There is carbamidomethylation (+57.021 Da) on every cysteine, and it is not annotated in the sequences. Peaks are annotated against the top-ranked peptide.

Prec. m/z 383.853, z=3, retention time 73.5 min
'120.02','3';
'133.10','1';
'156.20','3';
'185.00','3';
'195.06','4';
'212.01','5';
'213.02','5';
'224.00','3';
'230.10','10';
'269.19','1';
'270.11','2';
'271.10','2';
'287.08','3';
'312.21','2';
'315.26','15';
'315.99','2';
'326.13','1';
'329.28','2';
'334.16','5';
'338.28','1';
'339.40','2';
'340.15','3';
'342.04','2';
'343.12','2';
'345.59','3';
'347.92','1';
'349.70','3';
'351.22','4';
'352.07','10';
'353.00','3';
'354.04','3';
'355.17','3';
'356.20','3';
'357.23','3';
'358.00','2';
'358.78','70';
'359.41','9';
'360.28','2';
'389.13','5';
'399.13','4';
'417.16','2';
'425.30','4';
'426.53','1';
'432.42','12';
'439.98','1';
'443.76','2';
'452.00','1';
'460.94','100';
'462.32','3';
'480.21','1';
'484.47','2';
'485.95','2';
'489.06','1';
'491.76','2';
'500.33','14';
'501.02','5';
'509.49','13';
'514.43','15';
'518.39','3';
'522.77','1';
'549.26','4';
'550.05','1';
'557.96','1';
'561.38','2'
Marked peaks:
156.20 → y1
312.21 → y2
425.30 → y3
315.26 → y5++
358.78 → y6++
432.42 → y7++
460.94 → y8++
230.10 → b2
287.08 → b3
120.02 → imm(F)
Candidates:
1. DNGFSGFLRH	99%
Formula: C51H72N16O15
Neutral mass: 1148.537 Da
Stretches of unproven order: D1-N2, G6-F7

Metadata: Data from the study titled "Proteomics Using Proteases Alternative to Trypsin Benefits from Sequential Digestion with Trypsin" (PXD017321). The sample was prepared from Schizosaccharomyces pombe OY26. Sample conditions: strain: oy26; material: whole cell lysate; extract: in-gel digest with AspN. Proteolysis: Asp-N. The mass spectrometer used was LTQ Orbitrap Elite, with CID as the fragmentation method. MS2 resolution: low (0.5 m/z tolerance).